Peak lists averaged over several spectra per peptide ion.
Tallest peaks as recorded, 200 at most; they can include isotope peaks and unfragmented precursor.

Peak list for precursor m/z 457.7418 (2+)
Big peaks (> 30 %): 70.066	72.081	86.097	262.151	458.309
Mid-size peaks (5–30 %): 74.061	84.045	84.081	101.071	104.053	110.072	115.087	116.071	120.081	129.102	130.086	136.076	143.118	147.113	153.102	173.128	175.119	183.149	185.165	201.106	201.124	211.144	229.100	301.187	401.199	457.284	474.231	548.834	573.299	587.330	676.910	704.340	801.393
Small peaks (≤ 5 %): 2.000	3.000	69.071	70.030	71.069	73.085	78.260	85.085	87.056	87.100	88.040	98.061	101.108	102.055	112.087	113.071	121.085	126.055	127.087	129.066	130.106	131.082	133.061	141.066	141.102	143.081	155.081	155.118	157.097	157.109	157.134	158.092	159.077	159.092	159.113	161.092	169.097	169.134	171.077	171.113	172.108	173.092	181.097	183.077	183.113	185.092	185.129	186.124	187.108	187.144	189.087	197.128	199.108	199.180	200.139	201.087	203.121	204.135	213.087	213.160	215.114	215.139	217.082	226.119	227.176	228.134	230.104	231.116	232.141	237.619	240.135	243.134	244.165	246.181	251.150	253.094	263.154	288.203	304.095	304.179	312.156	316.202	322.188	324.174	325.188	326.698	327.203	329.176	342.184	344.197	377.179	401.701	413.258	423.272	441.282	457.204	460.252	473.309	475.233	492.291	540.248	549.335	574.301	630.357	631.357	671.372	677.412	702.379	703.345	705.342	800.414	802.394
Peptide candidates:
- IPMVPDSR, high, 99%
Mods: none | Molecular formula: C39H67N11O12S | Theoretical neutral mass: 913.4691 Da | Explained intensity: 47% | Protein's organism: Escherichia coli
Matched peaks: Imm-P (70.07), Imm-P 13C (71.07), Imm-V (72.08), Imm-V 13C (73.09), Imm-L/I (86.10), Imm-L/I 13C (87.10), Imm-D (88.04), Imm-M (104.05), Imm-R-NH3 (112.09), y1-H2O (157.11), y1-NH3 (158.09), int. VP-CO (169.13), y1 (175.12), a2 (183.15), int. PD-CO (185.09), int. VP (197.13), int. PM-CO (201.11), int. MV-CO (203.12), b2 (211.14), int. PD (213.09), int. PM (229.10), int. PM 13C (230.10), int. MV (231.12), y4++ (237.62), y2 (262.15), y2 13C (263.15), int. VPD (312.16), b3-H2O (324.17), b3 (342.18), y3 (377.18), y7++ (401.20), y7++ 13C (401.70), y4 (474.23), y4 13C (475.23), int. PMVPD (540.25), y5 (573.30), y5 13C (574.30), y6 (704.34), y6 13C (705.34), y7 (801.39), y7 13C (802.39)

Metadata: In terms of species, the sample is from Escherichia coli. Fragmentation used: HCD.